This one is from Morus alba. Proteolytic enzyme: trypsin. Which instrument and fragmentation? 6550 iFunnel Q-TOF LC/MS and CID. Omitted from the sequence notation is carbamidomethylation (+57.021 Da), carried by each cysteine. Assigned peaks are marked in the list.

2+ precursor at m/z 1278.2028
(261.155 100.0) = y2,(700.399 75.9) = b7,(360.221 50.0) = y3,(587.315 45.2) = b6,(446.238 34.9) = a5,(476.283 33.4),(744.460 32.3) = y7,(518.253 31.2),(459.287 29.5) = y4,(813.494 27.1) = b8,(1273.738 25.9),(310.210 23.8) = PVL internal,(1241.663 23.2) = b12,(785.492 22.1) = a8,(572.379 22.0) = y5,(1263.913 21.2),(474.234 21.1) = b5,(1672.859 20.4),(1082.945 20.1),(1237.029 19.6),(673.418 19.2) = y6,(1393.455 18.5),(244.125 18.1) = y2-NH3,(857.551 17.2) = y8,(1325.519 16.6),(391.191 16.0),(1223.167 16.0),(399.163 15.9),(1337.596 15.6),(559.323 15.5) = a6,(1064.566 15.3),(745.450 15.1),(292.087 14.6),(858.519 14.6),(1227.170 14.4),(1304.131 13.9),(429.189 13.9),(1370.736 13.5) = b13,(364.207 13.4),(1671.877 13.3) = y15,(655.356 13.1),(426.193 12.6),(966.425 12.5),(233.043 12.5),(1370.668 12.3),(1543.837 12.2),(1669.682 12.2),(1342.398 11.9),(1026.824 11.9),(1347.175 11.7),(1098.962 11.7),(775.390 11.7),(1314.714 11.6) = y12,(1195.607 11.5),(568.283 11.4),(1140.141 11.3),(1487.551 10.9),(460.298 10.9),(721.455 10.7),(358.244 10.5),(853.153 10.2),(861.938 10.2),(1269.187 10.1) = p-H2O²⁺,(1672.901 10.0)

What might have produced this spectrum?
#1 GGYPVLIIAEDIEQEALATLVVNK, probability 99%